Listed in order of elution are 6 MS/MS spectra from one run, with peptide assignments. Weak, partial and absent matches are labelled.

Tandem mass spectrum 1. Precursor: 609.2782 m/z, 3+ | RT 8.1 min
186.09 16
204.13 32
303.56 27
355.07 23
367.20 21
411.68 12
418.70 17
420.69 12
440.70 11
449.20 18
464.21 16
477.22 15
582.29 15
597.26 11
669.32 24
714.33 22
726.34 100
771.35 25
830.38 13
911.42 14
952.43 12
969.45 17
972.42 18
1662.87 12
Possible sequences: {"GNR[Methyl]GSGGGGGSGGQGSTNYGK": "35%"}
Fragment assignments:
- 204.13: y2
- 367.20: y3
- 582.29: y5
- 669.32: y6
- 726.34: y7
- 911.42: y9
- 714.33: b9
- 771.35: b10
- 972.42: b13
- 464.21: y4-NH3
- 418.70: y8-H2O^2
- 420.69: b11-H2O^2
- 449.20: b12-H2O^2
- 186.09: int(GQ)

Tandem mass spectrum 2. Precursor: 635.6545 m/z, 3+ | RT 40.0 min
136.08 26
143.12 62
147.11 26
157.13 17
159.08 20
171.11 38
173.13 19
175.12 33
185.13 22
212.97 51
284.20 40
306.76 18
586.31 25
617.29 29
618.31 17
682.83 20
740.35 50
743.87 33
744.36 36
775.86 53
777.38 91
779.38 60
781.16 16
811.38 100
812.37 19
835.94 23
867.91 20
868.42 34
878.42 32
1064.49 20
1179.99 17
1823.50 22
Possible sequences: {"GILAADESVGTM[Oxidation]GN[Deamidated]RLQR": "55%", "GILAADESVGTM[Oxidation]GNRLQ[Deamidated]R": "30%"}
Same sequence; the site is what is uncertain.
Fragment assignments for the leading candidate:
- 175.12: y1
- 618.31: y11^2
- 682.83: y12^2
- 740.35: y13^2
- 775.86: y14^2
- 811.38: y15^2
- 867.91: y16^2
- 171.11: b2
- 284.20: b3
- 586.31: y11-CH4SO^2
- 743.87: y14-CH4SO^2
- 779.38: y15-CH4SO^2
- 143.12: a2
- 868.42: y16^2 M+1

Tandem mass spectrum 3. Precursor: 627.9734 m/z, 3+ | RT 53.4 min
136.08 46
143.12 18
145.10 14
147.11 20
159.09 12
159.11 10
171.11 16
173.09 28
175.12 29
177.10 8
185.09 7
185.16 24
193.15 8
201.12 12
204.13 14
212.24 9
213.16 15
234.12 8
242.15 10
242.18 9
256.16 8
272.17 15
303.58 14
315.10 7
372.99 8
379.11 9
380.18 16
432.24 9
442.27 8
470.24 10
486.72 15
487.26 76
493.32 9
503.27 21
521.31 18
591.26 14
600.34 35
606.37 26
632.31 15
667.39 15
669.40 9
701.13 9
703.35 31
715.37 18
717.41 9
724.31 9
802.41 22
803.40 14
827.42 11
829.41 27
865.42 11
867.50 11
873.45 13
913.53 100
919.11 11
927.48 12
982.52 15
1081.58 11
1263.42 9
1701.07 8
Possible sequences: {"AVC[Propionamide]M[Oxidation]LSNTTAVAEAWAR selected as M+1": "98%"}
Fragment assignments:
- 175.12: y1
- 432.24: y3
- 503.27: y4
- 632.31: y5
- 703.35: y6
- 802.41: y7
- 873.45: y8
- 171.11: b2
- 143.12: a2
- 159.09: immonium W
Likely co-fragmented peptide: LVC[Propionamide]GM[Oxidation]VSYLNDLPSQR, charge 3, m/z 627.98; its peaks: b2 213.16, y4 487.26, b5 591.26, y5 600.34, y6 715.37, y7 829.41

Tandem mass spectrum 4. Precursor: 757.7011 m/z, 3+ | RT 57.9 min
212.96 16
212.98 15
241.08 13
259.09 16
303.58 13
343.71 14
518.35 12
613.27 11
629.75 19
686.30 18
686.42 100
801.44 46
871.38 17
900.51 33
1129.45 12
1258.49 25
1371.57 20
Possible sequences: {"PKEEEEEEEELVDPLTTVR": "90%"}
Fragment assignments:
- 686.42: y6
- 343.71: y6^2
- 801.44: y7
- 900.51: y8
- 613.27: b5
- 871.38: b7
- 1129.45: b9
- 1258.49: b10
- 629.75: b10^2
- 1371.57: b11
- 686.30: b11^2
- 241.08: int(EE-H2O)
- 259.09: int(EE)

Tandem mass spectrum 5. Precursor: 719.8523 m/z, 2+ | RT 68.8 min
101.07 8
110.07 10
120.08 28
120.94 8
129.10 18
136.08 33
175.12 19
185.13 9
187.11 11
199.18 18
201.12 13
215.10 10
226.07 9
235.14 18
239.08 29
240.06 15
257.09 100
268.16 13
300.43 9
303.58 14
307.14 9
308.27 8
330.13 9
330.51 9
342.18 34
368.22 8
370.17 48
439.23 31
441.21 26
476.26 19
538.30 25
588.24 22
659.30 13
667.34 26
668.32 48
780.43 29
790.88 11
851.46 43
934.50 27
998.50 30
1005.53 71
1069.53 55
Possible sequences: {"[Formyl]-NNIAM[Oxidation]ALEVTYR": "85%"}
Fragment assignments:
- 175.12: y1
- 439.23: y3
- 538.30: y4
- 667.34: y5
- 780.43: y6
- 851.46: y7
- 998.50: y8
- 1069.53: y9
- 257.09: b2
- 370.17: b3
- 441.21: b4
- 588.24: b5
- 934.50: y8-CH4SO
- 1005.53: y9-CH4SO
- 239.08: b2-H2O
- 240.06: b2-NH3
- 342.18: a3
- 185.13: int(IA)
- 201.12: int(VT)
- 136.08: immonium Y

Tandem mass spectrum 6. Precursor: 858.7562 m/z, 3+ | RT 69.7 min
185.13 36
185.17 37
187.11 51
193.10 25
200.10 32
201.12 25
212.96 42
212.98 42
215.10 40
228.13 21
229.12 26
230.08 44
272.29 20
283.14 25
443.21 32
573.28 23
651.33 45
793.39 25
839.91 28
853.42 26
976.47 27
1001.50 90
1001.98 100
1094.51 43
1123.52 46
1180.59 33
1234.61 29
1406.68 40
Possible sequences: {"DVIDEPILEEPSRLQESMETSR selected as M+1": "60%"}
Fragment assignments:
- 839.91: y14^2
- 1001.50: y17^2
- 1123.52: y19^2
- 215.10: b2
- 443.21: b4
- 187.11: a2

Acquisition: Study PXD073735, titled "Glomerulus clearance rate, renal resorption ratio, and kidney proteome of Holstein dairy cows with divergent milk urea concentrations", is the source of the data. Sampled organism(s): Bos taurus. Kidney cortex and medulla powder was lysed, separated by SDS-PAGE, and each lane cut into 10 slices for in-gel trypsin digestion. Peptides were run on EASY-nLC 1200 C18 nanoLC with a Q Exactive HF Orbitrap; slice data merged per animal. Recorded for this sample: strain: German Holstein; material: kidney cortex and medulla; medium: total mixed ration, 15% crude protein. Protease for the digest: trypsin. Run on Q Exactive HF.